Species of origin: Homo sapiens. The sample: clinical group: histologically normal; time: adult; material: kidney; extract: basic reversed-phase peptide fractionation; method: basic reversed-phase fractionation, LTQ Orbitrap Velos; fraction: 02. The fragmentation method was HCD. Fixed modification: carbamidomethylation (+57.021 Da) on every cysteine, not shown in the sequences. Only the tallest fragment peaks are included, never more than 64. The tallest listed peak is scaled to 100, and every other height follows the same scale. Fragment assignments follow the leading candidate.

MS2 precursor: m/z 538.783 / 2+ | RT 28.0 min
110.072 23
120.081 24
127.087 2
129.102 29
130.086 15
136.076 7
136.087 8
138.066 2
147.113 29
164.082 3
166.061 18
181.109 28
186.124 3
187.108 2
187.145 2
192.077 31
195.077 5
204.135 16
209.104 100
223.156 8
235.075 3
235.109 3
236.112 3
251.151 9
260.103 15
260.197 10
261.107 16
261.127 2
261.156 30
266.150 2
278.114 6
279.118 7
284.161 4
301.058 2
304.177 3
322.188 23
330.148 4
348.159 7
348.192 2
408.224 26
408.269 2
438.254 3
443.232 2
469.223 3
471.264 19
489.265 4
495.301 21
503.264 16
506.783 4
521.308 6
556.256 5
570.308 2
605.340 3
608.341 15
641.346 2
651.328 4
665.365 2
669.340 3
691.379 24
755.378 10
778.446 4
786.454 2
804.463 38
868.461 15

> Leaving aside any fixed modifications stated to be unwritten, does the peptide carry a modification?
Yes, the peptide carries oxidation on M4.

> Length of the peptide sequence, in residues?
It contains 10 residues.

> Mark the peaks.
147.113: y1 +K, 204.135: y2 +G, 261.156: y3 +G, 408.224: y4 +F, 521.308: y5 +L, 608.341: y6 +S, 755.378: y7 +M(ox), 868.461: y8 +L, 503.264: y9^2+ +H, 209.104: b2 +AH, 322.188: b3 +L, 469.223: b4 +M(ox), 556.256: b5 +S, 669.340: b6 +L, 129.102: y1-18, 130.086: y1-17, 186.124: y2-18, 187.108: y2-17, 691.379: y7-64, 804.463: y8-64, 471.264: y9-64^2+, 304.177: b3-18, 605.340: b6-64, 651.328: b6-18, 181.109: a2, 641.346: a6, 506.783: precursor-64^2+, 223.156: HL-28 internal, 235.075: M(ox)S internal, 251.151: HL internal, 261.127: LM(ox) internal, 330.148: LM(ox)S-18 internal, 348.159: LM(ox)S internal, 348.192: SLF internal, 110.072: immonium H, 120.081: immonium F

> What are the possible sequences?
AHLM(ox)SLFGGK, 99%

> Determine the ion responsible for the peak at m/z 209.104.
m/z 209.104 is identified as b2, representing the first 2 residues (AH), charge 1+.

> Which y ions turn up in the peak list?
y1, y2, y3, y4, y5, y6, y7, y8 and y9.

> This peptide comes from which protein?
Gelsolin (GSN, P06396), residues 533 to 542.